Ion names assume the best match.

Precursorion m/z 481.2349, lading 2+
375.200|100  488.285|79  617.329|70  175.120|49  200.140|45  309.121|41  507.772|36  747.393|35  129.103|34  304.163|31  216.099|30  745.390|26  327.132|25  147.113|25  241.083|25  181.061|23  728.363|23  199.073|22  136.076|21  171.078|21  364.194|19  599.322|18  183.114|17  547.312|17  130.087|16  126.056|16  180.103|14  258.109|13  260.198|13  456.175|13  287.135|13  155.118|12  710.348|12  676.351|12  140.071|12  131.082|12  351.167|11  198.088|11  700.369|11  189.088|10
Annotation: 175.120 = y1; 304.163 = y2; 375.200 = y3; 488.285 = y4; 617.329 = y5; 745.390 = y6; 287.135 = y2-NH3; 599.322 = y5-H2O; 728.363 = y6-NH3; 364.194 = y6-H2O 2+; 199.073 = b2-H2O; 327.132 = b3-H2O; 456.175 = b4-H2O; 189.088 = a2; 198.088 = internal SQ-H2O; 216.099 = internal SQ; 258.109 = internal QE
Assignment: ESQELAER
Assignment confidence: very high, 99%
Modified residues: none
Chemical formula: C38H64N12O17
Calculated mass: 960.4512 Da
Error: +4.2 ppm
Matched intensity: 53%
Order not fixed by the main ion series: E1-S2

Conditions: The sample analysed here came from Arabidopsis thaliana. Conditions of this sample: strain: Col-0; genotype: wild type; material: seedlings (cotyledons); treatment: none (no lincomycin); time: 6 days after sowing; extract: soluble protein fraction. Enzymatic digestion was performed using trypsin. Run on Q Exactive.